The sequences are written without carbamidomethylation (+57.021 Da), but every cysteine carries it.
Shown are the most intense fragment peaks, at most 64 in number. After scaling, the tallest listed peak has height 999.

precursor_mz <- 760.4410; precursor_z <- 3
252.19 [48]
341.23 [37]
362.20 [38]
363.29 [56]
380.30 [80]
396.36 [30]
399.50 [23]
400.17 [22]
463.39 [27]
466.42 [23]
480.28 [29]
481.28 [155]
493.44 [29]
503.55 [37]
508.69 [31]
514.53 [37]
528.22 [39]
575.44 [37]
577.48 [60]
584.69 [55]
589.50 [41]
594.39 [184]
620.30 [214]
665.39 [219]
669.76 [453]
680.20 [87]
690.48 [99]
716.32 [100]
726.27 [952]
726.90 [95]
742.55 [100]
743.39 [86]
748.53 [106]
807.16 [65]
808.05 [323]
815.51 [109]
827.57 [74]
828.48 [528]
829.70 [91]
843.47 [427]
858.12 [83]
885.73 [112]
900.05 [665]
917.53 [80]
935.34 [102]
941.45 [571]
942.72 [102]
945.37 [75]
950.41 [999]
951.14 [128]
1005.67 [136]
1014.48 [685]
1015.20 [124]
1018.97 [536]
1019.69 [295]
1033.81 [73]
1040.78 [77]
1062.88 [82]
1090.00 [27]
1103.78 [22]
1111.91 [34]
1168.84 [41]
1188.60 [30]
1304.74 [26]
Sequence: K[+8.0142]K[+8.0142]LEPQDIAEAVLYALTQPK[+8.0142]
Match probability: 99%
Alternative assignments: none
Modifications: a heavy SILAC label on K1, a heavy SILAC label on K2 and a heavy SILAC label on K20; Chemical formula: C85[13C]18H171N19[15N]6O31; Error: +0.6 ppm; Matched intensity: 65%; Bonds covered: 8 of 19; From protein: NAD-dependent epimerase/dehydratase (NWMN_2375, A0A0H3KAF8); Protein positions: 200-219; Observed mass: 2278.301 Da; Residues the ladder does not order: K1-A11, P19-K20
Fragment matches: 950.41: b(17)++ | 726.27: b(13)++ | 1014.48: b(18)++ | 900.05: b(16)++ | 941.45: y(8) | 828.48: y(7) | 669.76: b(12)++ | 843.47: b(15)++ | 808.05: b(14)++ | 665.39: y(6) | 620.30: b(11)++ | 594.39: y(5) | 481.28: y(4) | 1005.67: b(18)-H2O++ | 380.30: y(3) | 363.29: y(3)-NH3 | 252.19: y(2) | 362.20: y(3)-H2O

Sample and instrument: Organism of origin: Staphylococcus aureus subsp. aureus str. Newman. The sample: strain: Newman; material: cells; medium: chemically defined medium without methionine; treatment: methionine addition after methionine deprivation; dose: 10 mM methionine. Protein cleavage by trypsin. Fragments were measured at unit resolution, so match them within 0.5 m/z.